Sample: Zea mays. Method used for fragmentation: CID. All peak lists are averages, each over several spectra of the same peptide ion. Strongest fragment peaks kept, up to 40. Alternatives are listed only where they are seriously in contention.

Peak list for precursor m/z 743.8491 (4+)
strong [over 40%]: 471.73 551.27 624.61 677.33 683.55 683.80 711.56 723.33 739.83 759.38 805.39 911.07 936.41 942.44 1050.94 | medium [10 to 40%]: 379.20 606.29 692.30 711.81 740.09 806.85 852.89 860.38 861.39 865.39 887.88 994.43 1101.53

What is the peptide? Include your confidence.
* IQHAATHINDPYIDDYYHQAC(+57.02)LASR: confident

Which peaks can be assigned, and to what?
b(3) 379.20
y(8)²⁺ 471.73
b(10)²⁺ 551.27
y(5) 606.29
y(15)³⁺ 624.61
y(6) 677.33
y(23)⁴⁺ 683.55
y(23)⁴⁺+i 683.80
y(11)²⁺ 692.30
b(18)³⁺ 723.33
b(7) 759.38
y(7) 805.39
b(15)²⁺ 852.89
y(22)³⁺ 865.39
y(14)²⁺ 887.88
y(23)³⁺ 911.07
y(15)²⁺ 936.41
y(8) 942.44
y(17)²⁺ 1050.94
b(10) 1101.53